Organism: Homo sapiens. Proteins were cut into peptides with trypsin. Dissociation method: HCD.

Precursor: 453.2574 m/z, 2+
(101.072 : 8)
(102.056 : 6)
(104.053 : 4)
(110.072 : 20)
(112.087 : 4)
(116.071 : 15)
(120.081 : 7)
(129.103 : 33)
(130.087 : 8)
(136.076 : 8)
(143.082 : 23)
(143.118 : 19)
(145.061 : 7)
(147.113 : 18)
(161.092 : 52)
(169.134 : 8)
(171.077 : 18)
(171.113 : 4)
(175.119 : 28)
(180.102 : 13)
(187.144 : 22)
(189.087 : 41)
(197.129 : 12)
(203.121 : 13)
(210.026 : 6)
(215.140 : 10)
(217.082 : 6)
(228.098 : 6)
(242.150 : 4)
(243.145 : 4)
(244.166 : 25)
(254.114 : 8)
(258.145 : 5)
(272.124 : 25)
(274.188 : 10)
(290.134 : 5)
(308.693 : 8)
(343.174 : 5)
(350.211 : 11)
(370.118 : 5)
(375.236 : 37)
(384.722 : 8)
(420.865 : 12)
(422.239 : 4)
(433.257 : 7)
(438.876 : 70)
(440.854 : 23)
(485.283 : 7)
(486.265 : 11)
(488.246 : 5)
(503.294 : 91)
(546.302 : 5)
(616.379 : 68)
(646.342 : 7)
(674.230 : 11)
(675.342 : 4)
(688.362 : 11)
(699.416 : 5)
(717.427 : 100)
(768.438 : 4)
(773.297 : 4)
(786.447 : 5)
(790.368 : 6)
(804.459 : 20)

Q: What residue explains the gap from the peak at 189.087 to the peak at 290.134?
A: The interval measures 101.047 and matches threonine (T), residue mass 101.048.

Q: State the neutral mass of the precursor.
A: Computed: 904.500 Da. Method: (m/z − 1.00728) × 2.

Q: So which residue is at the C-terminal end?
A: Arginine, written R.

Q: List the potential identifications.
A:
1) TSTLQTVR	firm, 99%

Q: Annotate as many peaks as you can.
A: 101.072 immonium Q, 112.087 immonium R-NH3, 161.092 a2, 171.077 b2-H2O, 175.119 y1, 187.144 internal TL-CO, 189.087 b2, 197.129 internal TL-H2O, 215.140 internal TL, 242.150 internal LQ, 243.145 y4-H2O²⁺, 272.124 b3-H2O, 274.188 y2, 290.134 b3, 308.693 y5²⁺, 350.211 y6-H2O²⁺, 375.236 y3, 485.283 y4-H2O, 486.265 y4-NH3, 503.294 y4, 616.379 y5, 699.416 y6-H2O, 717.427 y6, 786.447 y7-H2O, 804.459 y7

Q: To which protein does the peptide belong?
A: NOP protein chaperone 1 (NOPCHAP1, Q8N5I9), residues 55 to 62.

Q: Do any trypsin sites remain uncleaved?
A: None.

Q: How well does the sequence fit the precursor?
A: Calculation gives m/z 453.2562, hence an error of +2.7 ppm.

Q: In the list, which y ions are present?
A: y1, y2, y3, y4, y5, y6 and y7.